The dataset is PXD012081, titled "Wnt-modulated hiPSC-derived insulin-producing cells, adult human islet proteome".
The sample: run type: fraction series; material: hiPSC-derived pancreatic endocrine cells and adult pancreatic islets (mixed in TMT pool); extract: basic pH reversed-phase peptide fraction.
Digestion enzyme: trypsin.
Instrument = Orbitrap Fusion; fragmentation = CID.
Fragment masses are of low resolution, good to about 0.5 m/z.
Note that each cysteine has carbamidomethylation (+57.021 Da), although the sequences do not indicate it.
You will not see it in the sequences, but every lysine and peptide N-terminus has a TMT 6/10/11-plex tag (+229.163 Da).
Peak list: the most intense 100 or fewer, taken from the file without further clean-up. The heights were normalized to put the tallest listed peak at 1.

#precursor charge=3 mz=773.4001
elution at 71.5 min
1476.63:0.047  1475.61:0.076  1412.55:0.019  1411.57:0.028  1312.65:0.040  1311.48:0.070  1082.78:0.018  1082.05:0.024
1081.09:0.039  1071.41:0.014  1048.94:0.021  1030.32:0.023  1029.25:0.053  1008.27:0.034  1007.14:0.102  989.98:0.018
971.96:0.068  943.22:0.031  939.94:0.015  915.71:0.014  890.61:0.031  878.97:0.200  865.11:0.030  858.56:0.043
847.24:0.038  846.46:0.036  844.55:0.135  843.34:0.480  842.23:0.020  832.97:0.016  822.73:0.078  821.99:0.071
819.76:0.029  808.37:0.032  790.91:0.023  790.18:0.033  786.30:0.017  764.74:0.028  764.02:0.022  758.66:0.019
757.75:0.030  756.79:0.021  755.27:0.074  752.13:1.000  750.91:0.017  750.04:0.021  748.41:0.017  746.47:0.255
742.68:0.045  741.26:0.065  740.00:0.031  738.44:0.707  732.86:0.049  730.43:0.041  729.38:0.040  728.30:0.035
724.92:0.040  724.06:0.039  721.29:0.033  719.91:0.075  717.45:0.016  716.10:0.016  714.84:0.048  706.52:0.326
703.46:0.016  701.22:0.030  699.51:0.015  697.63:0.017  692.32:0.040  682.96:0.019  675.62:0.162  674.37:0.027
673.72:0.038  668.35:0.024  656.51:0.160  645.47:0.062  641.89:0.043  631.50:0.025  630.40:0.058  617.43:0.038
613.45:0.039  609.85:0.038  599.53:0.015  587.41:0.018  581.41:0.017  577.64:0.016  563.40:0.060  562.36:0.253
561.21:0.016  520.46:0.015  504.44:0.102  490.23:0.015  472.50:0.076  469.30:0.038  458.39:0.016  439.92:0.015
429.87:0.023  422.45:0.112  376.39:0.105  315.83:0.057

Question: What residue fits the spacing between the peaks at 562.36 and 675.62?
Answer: The step is 113.26; leucine or isoleucine (L/I) has residue mass 113.08 and matches it.

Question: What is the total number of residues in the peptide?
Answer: It has 17 residues.

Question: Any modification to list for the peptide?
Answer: Yes, report oxidation on M4.

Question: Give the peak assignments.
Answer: 376.39 (y1), 422.45 (y5^2+), 504.44 (b6^2+), 562.36 (y2), 563.40 (y2 M+1), 609.85 (b9^2+), 630.40 (b3), 631.50 (b3 M+1), 645.47 (b10^2+), 656.51 (y11^2+), 675.62 (y3), 738.44 (b12^2+), 746.47 (y4), 843.34 (y5), 878.97 (b15^2+), 971.96 (b16^2+), 1007.14 (b6), 1008.27 (b6 M+1), 1475.61 (b12), 1476.63 (b12 M+1)

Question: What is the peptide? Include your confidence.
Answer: REDM[Oxidation]TEPGGAGEPALWK
Chance of being right: 0.99

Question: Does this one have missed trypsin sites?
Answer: 1 missed: after R1.

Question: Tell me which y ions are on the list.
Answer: y1, y2, y3, y4, y5 and y11.

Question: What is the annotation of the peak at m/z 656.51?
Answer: You are looking at y11^2+ at m/z 656.51, which corresponds to the last 11 residues (PGGAGEPALWK), charge 2+.